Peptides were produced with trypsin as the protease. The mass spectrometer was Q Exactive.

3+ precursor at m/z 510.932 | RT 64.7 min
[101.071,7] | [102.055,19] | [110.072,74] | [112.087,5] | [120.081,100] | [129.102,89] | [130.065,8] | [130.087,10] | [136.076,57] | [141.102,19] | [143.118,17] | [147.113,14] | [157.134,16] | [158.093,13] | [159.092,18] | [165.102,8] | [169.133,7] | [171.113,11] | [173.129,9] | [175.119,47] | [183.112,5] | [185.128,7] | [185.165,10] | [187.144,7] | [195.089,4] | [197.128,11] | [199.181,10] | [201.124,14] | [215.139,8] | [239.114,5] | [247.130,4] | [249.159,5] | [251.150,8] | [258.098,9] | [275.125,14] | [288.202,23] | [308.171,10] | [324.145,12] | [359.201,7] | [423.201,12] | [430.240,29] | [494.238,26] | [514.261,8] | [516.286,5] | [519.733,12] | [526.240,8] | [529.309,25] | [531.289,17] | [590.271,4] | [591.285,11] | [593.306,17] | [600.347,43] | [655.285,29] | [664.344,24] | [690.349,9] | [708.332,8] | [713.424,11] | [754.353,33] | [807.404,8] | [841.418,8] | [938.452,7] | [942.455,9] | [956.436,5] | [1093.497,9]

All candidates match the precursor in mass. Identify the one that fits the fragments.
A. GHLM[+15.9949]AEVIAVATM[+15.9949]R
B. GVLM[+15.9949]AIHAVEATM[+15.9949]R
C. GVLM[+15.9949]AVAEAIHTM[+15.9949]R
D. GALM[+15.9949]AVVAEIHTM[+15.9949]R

A (GHLM[+15.9949]AEVIAVATM[+15.9949]R). Matched b and y fragment ions: 10 for A, 3 for B, 2 for C and 2 for D.

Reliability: 0.99
Marked peaks: imm(E) (102.055), imm(H) (110.072), imm(R-NH3) (112.087), y1-NH3 (158.093), y1 (175.119), b2 (195.089), b3 (308.171), y3-CH4SO (359.201), y3 (423.201), y8-NH3^2 (430.240), y4 (494.238), b5 (526.240), y5-CH4SO (529.309), b6-CH4SO (591.285), y5 (593.306), y6-CH4SO (600.347), b6 (655.285), y6 (664.344), y7-CH4SO (713.424), b7 (754.353)